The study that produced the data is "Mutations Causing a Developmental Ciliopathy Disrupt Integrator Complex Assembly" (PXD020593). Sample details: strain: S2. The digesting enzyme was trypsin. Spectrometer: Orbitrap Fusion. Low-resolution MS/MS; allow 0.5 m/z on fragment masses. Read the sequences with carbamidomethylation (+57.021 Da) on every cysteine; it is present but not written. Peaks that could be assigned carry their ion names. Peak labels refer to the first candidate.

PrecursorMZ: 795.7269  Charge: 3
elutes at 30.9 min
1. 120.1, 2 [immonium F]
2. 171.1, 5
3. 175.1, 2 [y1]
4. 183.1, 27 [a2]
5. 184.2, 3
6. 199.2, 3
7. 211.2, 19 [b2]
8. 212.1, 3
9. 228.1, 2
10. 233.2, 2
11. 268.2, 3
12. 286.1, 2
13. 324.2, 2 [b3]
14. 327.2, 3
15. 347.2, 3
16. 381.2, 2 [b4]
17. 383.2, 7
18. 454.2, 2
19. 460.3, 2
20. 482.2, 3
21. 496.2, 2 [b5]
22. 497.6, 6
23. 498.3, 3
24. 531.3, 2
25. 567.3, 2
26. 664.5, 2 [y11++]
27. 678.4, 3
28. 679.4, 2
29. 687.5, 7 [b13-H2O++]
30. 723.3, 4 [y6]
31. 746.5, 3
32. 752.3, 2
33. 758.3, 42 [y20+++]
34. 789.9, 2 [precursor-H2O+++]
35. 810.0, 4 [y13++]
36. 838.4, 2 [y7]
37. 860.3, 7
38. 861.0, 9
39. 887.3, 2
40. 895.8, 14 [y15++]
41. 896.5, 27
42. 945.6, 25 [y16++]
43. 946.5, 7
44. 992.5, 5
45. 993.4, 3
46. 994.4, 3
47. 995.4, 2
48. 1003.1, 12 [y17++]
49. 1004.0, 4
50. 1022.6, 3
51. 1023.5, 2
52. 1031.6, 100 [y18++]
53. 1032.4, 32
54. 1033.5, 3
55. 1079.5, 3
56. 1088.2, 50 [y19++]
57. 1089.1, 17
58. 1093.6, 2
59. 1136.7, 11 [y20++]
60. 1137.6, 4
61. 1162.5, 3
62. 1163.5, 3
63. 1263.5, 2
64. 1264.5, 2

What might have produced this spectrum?
LPIGDVATQYFADRDIFCAGR [99%]

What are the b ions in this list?
b2, b3, b4 and b5.

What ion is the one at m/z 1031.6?
m/z 1031.6 is labelled y18++, which refers to the last 18 residues (GDVATQYFADRDIFCAGR), charge 2+.